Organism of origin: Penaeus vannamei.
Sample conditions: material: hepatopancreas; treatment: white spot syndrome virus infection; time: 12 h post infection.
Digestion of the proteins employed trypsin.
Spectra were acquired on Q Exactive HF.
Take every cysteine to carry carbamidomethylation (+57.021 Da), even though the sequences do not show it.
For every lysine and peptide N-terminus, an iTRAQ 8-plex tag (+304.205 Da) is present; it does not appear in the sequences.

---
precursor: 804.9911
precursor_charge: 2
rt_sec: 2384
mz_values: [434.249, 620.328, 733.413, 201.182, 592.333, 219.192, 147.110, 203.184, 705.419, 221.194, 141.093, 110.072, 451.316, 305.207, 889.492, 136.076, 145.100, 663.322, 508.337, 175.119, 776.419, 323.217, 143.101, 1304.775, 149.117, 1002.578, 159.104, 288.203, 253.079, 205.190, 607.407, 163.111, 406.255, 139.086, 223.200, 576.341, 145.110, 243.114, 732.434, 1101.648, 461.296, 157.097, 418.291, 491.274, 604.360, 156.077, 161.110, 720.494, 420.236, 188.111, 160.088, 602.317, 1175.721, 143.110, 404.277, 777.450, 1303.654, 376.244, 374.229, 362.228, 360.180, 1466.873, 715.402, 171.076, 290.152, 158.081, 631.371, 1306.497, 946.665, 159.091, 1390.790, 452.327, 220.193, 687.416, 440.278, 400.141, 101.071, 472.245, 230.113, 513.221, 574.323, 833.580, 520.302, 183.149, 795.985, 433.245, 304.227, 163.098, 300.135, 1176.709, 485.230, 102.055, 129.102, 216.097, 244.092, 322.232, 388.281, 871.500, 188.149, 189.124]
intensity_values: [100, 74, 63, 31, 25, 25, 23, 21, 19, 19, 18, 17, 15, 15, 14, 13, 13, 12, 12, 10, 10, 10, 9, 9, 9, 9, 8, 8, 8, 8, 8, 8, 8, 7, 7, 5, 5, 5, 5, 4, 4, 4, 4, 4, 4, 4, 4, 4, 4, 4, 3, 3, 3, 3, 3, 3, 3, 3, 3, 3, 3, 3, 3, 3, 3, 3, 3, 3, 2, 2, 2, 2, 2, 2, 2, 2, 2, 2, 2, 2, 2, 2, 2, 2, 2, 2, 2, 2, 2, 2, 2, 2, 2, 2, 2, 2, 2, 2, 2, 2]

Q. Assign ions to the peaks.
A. 451.316 is y1 +K, 508.337 is y2 +G, 607.407 is y3 +V, 720.494 is y4 +I, 833.580 is y5 +L, 946.665 is y6 +L, 1175.721 is y9 +GGD, 434.249 is b1 +E, 491.274 is b2 +G, 663.322 is b4 +GD, 776.419 is b5 +L, 889.492 is b6 +L, 1002.578 is b7 +I, 1101.648 is b8 +V, 406.255 is a1, 520.302 is a3, 795.985 is precursor-18(2+), 102.055 is Imm-E

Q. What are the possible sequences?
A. EGGDLLIVGK
Probability: 99%

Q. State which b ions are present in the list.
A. b1, b2, b4, b5, b6, b7 and b8.

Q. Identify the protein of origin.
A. Electron transfer flavoprotein subunit beta (C7M84_007743, A0A3R7R0B0), residues 114 to 123.

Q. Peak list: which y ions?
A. y1, y2, y3, y4, y5, y6 and y9.